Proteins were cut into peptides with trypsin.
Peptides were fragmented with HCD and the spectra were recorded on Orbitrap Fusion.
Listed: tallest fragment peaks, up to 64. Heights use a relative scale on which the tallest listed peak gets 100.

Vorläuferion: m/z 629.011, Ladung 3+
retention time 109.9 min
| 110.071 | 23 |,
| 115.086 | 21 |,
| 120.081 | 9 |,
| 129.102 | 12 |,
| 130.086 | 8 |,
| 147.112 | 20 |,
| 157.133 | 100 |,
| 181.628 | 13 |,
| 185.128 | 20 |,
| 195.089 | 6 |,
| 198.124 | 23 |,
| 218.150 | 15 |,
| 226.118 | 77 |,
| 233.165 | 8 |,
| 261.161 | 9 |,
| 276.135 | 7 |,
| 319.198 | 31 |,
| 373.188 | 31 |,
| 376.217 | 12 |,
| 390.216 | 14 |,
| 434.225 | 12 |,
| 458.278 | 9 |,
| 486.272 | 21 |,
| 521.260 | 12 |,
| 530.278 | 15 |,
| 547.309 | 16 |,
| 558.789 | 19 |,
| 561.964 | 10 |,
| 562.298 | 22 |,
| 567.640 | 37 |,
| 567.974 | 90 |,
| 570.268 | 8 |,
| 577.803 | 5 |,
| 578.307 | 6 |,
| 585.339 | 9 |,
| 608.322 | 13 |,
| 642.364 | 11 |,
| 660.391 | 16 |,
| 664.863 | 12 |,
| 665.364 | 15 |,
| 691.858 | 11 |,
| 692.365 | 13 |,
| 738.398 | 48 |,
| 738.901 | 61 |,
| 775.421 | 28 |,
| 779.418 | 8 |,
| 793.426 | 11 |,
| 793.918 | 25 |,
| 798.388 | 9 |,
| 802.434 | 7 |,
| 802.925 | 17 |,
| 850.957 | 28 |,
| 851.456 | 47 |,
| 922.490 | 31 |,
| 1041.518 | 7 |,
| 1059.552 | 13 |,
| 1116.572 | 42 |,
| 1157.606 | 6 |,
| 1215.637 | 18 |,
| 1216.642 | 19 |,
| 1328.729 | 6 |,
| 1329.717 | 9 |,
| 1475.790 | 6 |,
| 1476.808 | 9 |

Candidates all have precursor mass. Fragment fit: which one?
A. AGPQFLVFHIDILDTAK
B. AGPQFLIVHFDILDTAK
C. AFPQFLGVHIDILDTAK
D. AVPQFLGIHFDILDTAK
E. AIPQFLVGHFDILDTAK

Chosen: E (AIPQFLVGHFDILDTAK).

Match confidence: high
Annotated peaks:
imm(H)	110.071
imm(F)	120.081
y1-H2O	129.102
y1-NH3	130.086
y1	147.112
a2	157.133
b2	185.128
internal-GH	195.089
internal-PQ-CO	198.124
y2	218.150
internal-PQ	226.118
internal-FL-CO	233.165
internal-FL	261.161
internal-QF	276.135
y3	319.198
internal-PQF	373.188
y4	434.225
internal-IPQF	486.272
y9++	530.278
y5	547.309
y10++	558.789
y15+++	567.640
internal-PQFLV	585.339
y11++	608.322
internal-PQFLVG	642.364
y6	660.391
y12++	664.863
y12++ isotope	665.364
y13++	738.398
y13++ isotope	738.901
y7	775.421
y14-H2O++	793.426
y14-NH3++	793.918
y14++	802.434
y15++	850.957
y15++ isotope	851.456
y8	922.490
y9	1059.552
y10	1116.572
y11	1215.637
y11 isotope	1216.642
y12	1328.729
y13	1475.790